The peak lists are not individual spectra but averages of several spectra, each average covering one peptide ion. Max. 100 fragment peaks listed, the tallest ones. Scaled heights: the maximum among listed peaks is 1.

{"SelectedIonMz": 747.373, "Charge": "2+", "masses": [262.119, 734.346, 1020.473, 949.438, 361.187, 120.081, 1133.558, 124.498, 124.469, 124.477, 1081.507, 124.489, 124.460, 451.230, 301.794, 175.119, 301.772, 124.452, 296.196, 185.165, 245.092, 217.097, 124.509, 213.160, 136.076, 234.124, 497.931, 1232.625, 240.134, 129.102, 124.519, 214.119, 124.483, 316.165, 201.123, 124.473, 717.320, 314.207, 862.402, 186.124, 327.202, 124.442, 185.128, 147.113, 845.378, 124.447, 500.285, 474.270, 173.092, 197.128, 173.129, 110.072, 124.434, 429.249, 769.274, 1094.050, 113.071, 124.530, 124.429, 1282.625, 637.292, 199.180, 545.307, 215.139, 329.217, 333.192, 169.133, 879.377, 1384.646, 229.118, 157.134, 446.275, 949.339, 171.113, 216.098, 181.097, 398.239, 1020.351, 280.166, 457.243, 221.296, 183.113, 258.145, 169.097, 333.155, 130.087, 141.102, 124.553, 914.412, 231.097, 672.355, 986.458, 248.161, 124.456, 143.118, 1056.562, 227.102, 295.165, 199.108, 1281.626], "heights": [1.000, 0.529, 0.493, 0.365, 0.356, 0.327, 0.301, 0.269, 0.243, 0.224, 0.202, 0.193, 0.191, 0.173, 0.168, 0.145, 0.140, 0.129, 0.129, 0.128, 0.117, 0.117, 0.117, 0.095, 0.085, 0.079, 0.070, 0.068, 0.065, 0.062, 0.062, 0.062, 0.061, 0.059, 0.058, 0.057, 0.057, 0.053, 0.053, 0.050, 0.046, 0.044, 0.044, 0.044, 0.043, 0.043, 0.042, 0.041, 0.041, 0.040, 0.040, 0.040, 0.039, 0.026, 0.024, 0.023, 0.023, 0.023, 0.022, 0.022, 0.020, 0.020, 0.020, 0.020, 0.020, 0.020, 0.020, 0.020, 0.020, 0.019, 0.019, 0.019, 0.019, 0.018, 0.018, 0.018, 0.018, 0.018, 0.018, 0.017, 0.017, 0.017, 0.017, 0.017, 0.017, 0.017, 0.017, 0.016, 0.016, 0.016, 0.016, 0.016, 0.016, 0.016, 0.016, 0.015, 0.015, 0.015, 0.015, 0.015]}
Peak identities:
120.08: imm. F
141.10: int PA-CO
157.13: int LA-CO
169.10: int PA
175.12: y1
185.13: int LA
185.17: int VL-CO
186.12: int NV-CO
213.16: int VL
214.12: int NV
216.10: int SQ
234.12: a2
245.09: b2-NH3
262.12: b2
327.20: int NVL
333.19: a3
361.19: b3
398.24: int NVLA
446.28: a4
451.23: y3
457.24: b4-NH3
474.27: b4
545.31: b5
637.29: y5
717.32: y6-NH3
734.35: y6
845.38: y7-NH3
862.40: y7
949.44: y8
1020.47: y9
1133.56: y10
1232.63: y11
What it could be:
  FNVLASQPADFD[+14.0157]R, 0.98
Molecular formula: C67H100N18O21; Matched intensity: 56%; Bonds covered: 9 of 12; Source protein: Ribose import binding protein RbsB (rbsB, P02925); Taxon: Escherichia coli

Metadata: The biological material was derived from Escherichia coli. Ions fragmented via HCD.